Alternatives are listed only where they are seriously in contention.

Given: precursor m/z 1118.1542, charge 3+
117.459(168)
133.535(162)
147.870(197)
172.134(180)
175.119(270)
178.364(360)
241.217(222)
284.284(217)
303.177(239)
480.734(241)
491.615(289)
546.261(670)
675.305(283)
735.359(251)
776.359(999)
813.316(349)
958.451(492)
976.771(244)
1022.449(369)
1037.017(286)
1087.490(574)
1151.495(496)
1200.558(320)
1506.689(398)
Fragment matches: 175.119 -> y1 +R, 303.177 -> y2 +Q, 546.261 -> y4 +NE, 675.305 -> y5 +E, 776.359 -> y6 +T, 1022.449 -> y8 +M[Oxidation]V, 1151.495 -> y9 +E, 1506.689 -> y13, 813.316 -> b7
Sequence: EYTSM[Oxidation]ANPASVYC[Carbamidomethyl]VEQGGQLEM[Oxidation]VTENEQR (confidence 0.90)
Modifications: oxidation on M5, carbamidomethylation on C13 and oxidation on M22; Chemical formula: C137H214N38O54S3; Theoretical neutral mass: 3351.4330 Da; Error: +2.3 ppm; Matched intensity: 49%; Backbone bonds with an ion: 9 of 28; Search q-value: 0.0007; Protein: Hemolysin (VC_A0594, B1B1N2); Neutral mass: 3351.441 Da; Order not fixed by the main ion series: E1-N7, P8-Q16, G17-L20, M22-V23, N26-E27

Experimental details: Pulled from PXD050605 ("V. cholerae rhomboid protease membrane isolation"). Sample: Vibrio cholerae O1 biovar El Tor str. N16961. Membrane fractions of Vibrio cholerae wild type, a glpG deletion mutant and an rssP insertion mutant were compared by label-free proteomics. The aim was to find proteins that need the rhomboid proteases GlpG or RssP for membrane localization. Sample conditions: strain: N16961; material: membrane fraction; fraction: gel band 10. Digested with trypsin. MS/MS acquired on Orbitrap Fusion Lumos.